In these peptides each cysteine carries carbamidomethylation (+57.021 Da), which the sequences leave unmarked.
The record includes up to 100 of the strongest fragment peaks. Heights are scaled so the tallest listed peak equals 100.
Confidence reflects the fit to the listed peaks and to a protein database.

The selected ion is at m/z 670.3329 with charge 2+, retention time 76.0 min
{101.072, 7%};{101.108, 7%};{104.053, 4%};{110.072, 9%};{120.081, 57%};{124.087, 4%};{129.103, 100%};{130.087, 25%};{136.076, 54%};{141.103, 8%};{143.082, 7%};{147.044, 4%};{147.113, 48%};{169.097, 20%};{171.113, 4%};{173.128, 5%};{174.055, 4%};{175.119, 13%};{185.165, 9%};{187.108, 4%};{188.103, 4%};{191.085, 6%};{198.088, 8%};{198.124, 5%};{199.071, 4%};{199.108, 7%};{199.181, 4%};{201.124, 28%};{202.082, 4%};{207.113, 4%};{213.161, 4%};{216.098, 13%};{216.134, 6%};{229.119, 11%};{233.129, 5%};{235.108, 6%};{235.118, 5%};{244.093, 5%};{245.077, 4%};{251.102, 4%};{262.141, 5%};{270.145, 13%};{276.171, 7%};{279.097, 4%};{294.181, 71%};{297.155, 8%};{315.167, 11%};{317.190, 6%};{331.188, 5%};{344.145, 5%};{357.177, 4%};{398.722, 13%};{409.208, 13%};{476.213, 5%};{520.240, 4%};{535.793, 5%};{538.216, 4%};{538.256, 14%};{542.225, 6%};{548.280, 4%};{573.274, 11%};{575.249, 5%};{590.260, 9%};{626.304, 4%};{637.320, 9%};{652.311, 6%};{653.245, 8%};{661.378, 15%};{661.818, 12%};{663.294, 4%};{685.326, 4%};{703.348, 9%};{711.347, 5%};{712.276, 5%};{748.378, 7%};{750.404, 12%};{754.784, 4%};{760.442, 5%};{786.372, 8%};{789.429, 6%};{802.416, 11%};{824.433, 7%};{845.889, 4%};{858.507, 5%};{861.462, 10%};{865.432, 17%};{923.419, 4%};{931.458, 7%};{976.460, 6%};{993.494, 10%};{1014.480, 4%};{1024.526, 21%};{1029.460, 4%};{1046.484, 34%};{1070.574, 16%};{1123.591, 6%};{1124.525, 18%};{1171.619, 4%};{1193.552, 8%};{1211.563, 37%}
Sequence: KSMQDLVEDFK - secure
Modifications: none
Formula: C58H94N14O20S
Calculated mass: 1338.6490 Da
Backbone bonds with an ion: 10 of 10
Source protein: Keratin, type II cytoskeletal 2 oral (KRT76, Q01546)
Position in protein: 260-270
Taxon: Homo sapiens
Residues the ladder does not order: none
Identified fragments: y1 +K (147.113), y2 +F (294.181), y3 +D (409.208), y4 +E (538.256), y5 +V (637.320), y6 +L (750.404), y7 +D (865.432), y8 +Q (993.494), y9 +M (1124.525), y10 +S (1211.563), b2 +KS (216.134), b5 +MQD (590.260), b6 +L (703.348), b7 +V (802.416), b8 +E (931.458), b9 +D (1046.484), b10 +F (1193.552), y1-H2O (129.103), y1-NH3 (130.087), y2-H2O (276.171), y4-H2O (520.240), y8-NH3 (976.460), b2-H2O (198.124), b2-NH3 (199.108), b9-NH3 (1029.460), a1 (101.108), parent-NH3^2 (661.818), int(LV-CO) (185.165), int(DL-CO) (201.124), int(LV) (213.161), int(QD-CO) (216.098), int(DL) (229.119), int(QD) (244.093), int(ED) (245.077), int(VED) (344.145), int(QDL) (357.177), Imm-Q (101.072), Imm-M (104.053), Imm-F (120.081)

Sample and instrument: Source species: Homo sapiens. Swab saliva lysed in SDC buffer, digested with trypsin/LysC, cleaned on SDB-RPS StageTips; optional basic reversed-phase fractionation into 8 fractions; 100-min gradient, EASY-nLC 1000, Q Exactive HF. Fragment ions were generated by HCD.